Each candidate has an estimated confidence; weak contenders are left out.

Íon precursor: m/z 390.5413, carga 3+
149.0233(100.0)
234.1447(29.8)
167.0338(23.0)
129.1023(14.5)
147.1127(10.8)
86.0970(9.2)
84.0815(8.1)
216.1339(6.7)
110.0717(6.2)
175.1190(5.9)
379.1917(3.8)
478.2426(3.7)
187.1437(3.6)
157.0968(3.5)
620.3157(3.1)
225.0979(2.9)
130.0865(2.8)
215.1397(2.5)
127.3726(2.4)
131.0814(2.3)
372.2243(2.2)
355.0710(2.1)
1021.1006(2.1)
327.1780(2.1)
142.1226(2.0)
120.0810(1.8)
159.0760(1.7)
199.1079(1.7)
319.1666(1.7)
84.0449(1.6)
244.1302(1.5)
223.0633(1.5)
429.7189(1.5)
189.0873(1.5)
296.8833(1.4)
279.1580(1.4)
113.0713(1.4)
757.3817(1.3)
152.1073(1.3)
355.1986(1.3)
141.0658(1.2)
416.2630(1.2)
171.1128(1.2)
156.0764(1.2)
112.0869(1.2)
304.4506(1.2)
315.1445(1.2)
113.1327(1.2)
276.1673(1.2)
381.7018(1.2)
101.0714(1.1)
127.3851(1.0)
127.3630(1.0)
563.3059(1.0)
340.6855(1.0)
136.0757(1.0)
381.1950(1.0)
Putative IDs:
1. LTPTHGEMRK (99%)
PTMs: none
Molecular formula: C49H84N16O15S
Calculated mass: 1168.6023 Da
Precursor error: -0.2 ppm
Intensity explained: 26%
Organism: Homo sapiens
Measured neutral mass: 1168.602 Da
Residues whose order the peaks leave open: L1-T2, E7-R9
Ion assignments: 147.1127 = y1, 563.3059 = y4, 620.3157 = y5, 757.3817 = y6, 379.1917 = y6++, 429.7189 = y7++, 478.2426 = y8++, 319.1666 = y8+++, 215.1397 = b2, 129.1023 = y1-H2O, 130.0865 = y1-NH3, 187.1437 = a2, 84.0449 = Imm-E-H2O, 84.0815 = Imm-K-NH3, 86.0970 = Imm-L/I, 110.0717 = Imm-H, 112.0869 = Imm-R-NH3

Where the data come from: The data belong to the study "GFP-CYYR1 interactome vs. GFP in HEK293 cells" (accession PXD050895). The material is from Homo sapiens. Digested with trypsin. These are HCD spectra acquired on Q Exactive HF-X.